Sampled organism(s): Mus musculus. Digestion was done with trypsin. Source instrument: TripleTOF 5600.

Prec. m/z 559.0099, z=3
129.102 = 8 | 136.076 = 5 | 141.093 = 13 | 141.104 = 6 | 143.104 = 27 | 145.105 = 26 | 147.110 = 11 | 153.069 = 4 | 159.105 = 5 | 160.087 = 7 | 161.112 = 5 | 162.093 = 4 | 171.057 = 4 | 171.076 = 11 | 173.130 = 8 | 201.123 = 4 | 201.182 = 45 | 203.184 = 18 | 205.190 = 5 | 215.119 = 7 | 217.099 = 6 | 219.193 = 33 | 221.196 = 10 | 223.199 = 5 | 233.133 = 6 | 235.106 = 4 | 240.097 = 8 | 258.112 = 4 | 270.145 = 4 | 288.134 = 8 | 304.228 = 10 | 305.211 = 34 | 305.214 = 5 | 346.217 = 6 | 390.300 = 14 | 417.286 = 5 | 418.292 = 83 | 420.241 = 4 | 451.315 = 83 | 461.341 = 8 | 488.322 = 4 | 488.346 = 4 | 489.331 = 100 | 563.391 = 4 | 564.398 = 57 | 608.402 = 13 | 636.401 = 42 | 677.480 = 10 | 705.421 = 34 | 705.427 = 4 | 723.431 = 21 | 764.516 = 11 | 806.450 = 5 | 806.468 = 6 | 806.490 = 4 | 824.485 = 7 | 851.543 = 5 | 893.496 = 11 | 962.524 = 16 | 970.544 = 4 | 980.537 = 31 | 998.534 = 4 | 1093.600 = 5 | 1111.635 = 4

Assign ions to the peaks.
internal SL = 201.123, internal FS = 235.106, tag ion = 305.211, a1 = 390.300, b1 = 418.292, y1 = 451.315, a2 = 461.341, b2 = 489.331, y2 = 564.398, a3 = 608.402, b3 = 636.401, y3 = 677.480, b4-18 = 705.421, b4 = 723.431, y4 = 764.516, b5-18 = 806.468, b5 = 824.485, y5 = 851.543, b6-18 = 893.496, a7 = 970.544, b7-18 = 980.537, b7 = 998.534, b8-18 = 1093.600, b8 = 1111.635

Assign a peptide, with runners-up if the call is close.
[iTRAQ8plex]-IAFSTSSLLK[iTRAQ8plex]
Match confidence: 99%
Next best: none

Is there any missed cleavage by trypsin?
It has none.

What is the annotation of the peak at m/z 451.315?
The peak at m/z 451.315 is assigned to y1, which represents the last residue (K), charge 1+.

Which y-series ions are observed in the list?
y1, y2, y3, y4 and y5.

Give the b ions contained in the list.
b1, b2, b3, b4, b5, b7 and b8.